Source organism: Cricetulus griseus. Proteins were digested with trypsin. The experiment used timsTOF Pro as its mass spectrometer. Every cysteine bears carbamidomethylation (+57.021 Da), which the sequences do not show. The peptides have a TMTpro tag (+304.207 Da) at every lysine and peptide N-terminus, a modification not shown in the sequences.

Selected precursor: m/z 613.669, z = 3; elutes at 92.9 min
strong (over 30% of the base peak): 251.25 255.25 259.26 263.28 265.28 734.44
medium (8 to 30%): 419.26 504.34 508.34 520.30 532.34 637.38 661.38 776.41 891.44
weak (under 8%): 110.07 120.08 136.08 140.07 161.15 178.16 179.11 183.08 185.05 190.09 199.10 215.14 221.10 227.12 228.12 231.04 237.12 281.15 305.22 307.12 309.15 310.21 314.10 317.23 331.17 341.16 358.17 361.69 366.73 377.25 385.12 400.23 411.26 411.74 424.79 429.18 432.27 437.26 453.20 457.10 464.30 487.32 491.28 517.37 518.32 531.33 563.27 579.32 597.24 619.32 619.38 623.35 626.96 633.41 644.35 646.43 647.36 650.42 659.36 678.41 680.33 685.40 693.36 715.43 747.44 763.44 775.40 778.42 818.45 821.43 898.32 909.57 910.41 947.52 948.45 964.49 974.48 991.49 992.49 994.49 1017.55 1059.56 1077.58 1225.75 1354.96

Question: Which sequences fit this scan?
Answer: NLEDDTLPEGK
Estimated confidence: 0.99

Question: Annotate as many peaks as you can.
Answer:
  508.34 y2
  637.38 y3
  734.44 y4
  419.26 b1
  532.34 b2
  661.38 b3
  776.41 b4
  891.44 b5
  992.49 b6
  619.38 y3-H2O
  644.35 b3-NH3
  974.48 b6-H2O
  504.34 a2
  964.49 a6

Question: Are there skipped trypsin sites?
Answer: None.

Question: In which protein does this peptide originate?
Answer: Zinc finger protein 638 isoform X7 (Znf638, A0A9J7H4C5), residues 641 to 651.

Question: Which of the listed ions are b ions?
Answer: b1, b2, b3, b4, b5 and b6.